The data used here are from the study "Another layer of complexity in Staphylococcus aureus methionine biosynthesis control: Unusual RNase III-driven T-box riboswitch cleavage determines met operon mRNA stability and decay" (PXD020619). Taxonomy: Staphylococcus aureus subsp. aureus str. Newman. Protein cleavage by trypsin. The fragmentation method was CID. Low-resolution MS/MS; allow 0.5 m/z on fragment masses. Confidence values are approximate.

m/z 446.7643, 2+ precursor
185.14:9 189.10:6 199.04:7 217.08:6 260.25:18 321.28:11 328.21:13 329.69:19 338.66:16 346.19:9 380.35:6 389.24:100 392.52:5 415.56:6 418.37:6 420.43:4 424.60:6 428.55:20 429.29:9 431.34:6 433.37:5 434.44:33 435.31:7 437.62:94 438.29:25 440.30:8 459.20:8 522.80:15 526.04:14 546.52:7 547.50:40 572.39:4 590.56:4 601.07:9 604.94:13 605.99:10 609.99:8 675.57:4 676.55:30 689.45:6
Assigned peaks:
- 185.14: y_1
- 321.28: y_2
- 434.44: y_3
- 547.50: y_4
- 676.55: y_5
- 389.24: y_6++
- 217.08: b_2
- 346.19: b_3
- 459.20: b_4
- 572.39: b_5
- 199.04: b_2-H2O
- 328.21: b_3-H2O
- 189.10: a_2
- 431.34: a_4
- 437.62: precursor-H2O++
- 435.31: y_3 isotope
Peptide candidates:
1. DTELLK[+8.0142]R[+10.0083], probability 0.99
Formula: C25[13C]12H67N5[15N]6O13
Calculated monoisotopic mass: 891.5144 Da
Bond coverage: 6 of 6
From protein: Small ribosomal subunit protein bS18 (rpsR, A6QE49)
Precursor neutral mass: 891.514 Da